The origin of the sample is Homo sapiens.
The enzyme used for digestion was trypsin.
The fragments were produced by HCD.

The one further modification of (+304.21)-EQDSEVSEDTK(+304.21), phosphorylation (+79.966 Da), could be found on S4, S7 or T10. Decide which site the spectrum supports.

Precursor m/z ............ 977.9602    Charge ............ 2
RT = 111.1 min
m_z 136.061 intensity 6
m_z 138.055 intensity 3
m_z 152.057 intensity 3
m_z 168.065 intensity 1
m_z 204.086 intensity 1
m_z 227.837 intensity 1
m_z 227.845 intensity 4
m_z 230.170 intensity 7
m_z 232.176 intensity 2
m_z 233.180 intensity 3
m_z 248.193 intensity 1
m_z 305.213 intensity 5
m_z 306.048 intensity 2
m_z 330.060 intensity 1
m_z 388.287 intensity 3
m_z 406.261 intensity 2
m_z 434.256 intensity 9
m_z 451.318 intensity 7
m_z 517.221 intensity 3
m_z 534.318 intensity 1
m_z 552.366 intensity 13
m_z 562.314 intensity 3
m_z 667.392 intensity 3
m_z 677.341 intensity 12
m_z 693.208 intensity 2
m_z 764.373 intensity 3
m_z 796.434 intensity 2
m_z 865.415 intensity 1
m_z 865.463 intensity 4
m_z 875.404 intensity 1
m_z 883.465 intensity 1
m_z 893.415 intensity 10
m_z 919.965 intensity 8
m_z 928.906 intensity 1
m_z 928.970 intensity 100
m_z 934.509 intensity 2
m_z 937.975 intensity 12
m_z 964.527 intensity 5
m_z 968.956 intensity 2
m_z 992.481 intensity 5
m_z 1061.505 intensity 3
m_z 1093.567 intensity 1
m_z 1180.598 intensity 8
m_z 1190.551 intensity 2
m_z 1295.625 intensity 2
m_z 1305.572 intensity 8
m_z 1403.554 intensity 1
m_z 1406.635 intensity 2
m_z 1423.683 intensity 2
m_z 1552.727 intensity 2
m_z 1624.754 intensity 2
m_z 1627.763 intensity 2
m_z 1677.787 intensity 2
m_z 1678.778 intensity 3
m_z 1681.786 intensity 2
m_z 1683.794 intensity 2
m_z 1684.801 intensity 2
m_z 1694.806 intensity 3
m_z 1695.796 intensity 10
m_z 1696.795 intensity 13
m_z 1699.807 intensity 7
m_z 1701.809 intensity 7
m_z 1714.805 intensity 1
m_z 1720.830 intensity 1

Site: S7. Peptide: (+304.21)-EQDSEVS(+79.97)EDTK(+304.21). ion(s): b4 at 764.373, b5 at 893.415 and b6 at 992.481 | fits: S7 | does not fit: S4. The observation of y2 at 552.366, y3 at 667.392 and y4 at 796.434 is consistent with S7 and inconsistent with T10.

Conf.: secure
Identified fragments: 305.213: cleaved tag; 406.261: a1; 434.256: b1; 451.318: y1; 534.318: a2; 552.366: y2; 562.314: b2; 667.392: y3; 677.341: b3; 764.373: b4; 796.434: y4; 865.415: a5; 865.463: y5-H3PO4; 875.404: b5-H2O; 893.415: b5; 928.970: precursor-H3PO4++; 964.527: y6-H3PO4; 968.956: precursor-H2O++; 992.481: b6; 1061.505: b7-H3PO4; 1093.567: y7-H3PO4; 1180.598: y8-H3PO4; 1190.551: b8-H3PO4; 1295.625: y9-H3PO4; 1305.572: b9-H3PO4; 1403.554: b9; 1423.683: y10-H3PO4